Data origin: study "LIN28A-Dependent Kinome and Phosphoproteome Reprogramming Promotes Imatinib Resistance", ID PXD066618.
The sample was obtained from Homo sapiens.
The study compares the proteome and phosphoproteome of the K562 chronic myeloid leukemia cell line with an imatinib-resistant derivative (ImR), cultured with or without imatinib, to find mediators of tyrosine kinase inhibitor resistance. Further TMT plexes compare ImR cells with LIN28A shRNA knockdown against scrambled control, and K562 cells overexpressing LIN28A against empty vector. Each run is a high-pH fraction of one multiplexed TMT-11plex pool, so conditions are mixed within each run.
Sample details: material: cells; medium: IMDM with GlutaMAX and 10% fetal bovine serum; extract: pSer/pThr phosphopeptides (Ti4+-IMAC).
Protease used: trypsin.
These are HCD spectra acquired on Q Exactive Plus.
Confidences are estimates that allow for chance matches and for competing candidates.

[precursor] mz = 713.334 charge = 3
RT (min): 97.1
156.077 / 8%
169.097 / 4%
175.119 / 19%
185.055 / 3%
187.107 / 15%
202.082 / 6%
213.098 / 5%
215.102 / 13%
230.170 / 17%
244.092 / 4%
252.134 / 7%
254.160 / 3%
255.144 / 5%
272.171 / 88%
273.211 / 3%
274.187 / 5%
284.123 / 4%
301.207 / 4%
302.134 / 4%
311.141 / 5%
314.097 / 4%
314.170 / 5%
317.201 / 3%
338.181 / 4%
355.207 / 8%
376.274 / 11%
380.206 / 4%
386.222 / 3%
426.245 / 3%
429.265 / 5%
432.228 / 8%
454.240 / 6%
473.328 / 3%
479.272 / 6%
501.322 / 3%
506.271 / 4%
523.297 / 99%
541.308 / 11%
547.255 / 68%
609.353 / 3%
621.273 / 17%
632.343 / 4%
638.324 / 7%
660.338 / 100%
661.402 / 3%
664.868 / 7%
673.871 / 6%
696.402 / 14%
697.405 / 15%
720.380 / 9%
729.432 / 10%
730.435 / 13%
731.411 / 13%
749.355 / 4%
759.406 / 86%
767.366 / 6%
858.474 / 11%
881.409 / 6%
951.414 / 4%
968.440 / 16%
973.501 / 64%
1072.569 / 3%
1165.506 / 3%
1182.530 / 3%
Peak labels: 175.12 is y1 +R, 272.17 is y2 +P, 621.27 is y5 +PAT(+79.97), 311.14 is y5++, 317.20 is b1 +(+229.16)-S, 432.23 is b2 +D, 547.26 is b3 +D, 660.34 is b4 +L, 759.41 is b5 +V, 858.47 is b6 +V, 973.50 is b7 +D, 1072.57 is b8 +V, 254.16 is y2-H2O, 255.14 is y2-NH3, 355.21 is y3-H3PO4, 426.25 is y4-H3PO4, 523.30 is y5-H3PO4, 302.13 is y5-H2O++, 638.32 is y6-H3PO4, 767.37 is y7-H3PO4, 881.41 is y8-H3PO4, 968.44 is y9-H3PO4, 1182.53 is y11-H3PO4, 632.34 is a4, 731.41 is a5, 169.10 is int PA, 187.11 is int VS, 202.08 is int SN, 215.10 is int VD, 244.09 is int NE, 284.12 is int DPA, 314.17 is int VVD, 230.17 is whole tag
Possible peptides: {"(+229.16)-SDDLVVDVSNEDPAT(+79.97)PR": 0.99}
Formula: C83[13C]4H142N22[15N]O37P; Matched intensity: 79%; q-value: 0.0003; Residues whose order the peaks leave open: S9-D12, P13-T15